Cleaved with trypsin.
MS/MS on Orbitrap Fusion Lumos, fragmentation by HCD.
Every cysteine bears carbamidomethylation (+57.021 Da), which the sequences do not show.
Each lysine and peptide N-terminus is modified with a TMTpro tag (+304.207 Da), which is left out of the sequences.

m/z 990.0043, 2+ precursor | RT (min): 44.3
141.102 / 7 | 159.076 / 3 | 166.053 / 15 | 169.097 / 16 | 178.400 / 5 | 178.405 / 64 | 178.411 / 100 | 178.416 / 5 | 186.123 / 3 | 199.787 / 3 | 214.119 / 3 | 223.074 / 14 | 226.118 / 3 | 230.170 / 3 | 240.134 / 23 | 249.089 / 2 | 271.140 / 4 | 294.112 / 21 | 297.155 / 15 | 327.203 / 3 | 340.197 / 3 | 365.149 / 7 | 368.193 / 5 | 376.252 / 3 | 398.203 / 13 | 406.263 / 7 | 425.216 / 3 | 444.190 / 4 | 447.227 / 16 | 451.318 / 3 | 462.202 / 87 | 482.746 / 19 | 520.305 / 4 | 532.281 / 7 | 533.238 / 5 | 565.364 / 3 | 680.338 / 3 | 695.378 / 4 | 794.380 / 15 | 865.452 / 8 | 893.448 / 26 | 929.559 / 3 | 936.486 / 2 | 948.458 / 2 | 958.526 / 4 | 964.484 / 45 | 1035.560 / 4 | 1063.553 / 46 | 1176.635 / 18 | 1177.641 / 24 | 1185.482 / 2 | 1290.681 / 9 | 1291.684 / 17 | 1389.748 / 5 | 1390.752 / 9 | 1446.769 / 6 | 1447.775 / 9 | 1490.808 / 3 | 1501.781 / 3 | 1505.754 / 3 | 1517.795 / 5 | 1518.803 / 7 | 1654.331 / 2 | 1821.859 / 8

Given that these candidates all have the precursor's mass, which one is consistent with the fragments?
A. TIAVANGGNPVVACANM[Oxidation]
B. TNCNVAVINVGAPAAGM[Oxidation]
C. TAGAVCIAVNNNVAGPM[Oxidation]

B, TNCNVAVINVGAPAAGM[Oxidation]. The b and y ions that match come to 2 for A, 18 for B and 2 for C.

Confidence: firm
Fragment matches: 141.102 (int(AP-CO)), 159.076 (y2-CH4SO), 166.053 (y1), 169.097 (int(AP)), 186.123 (int(NV-CO)), 214.119 (int(NV)), 223.074 (y2), 226.118 (int(GAP)), 240.134 (int(APA)), 271.140 (int(NVG)), 294.112 (y3), 297.155 (int(GAPA)), 327.203 (int(VIN)), 365.149 (y4), 398.203 (y5-CH4SO), 406.263 (b1), 462.202 (y5), 520.305 (b2), 533.238 (y6), 680.338 (b3), 794.380 (b4), 865.452 (a5), 893.448 (b5), 936.486 (a6), 964.484 (b6), 1035.560 (a7), 1063.553 (b7), 1176.635 (b8), 1177.641 (b8 13C), 1290.681 (b9), 1389.748 (b10), 1390.752 (b10 13C), 1446.769 (b11), 1447.775 (b11 13C), 1517.795 (b12), 1518.803 (b12 13C)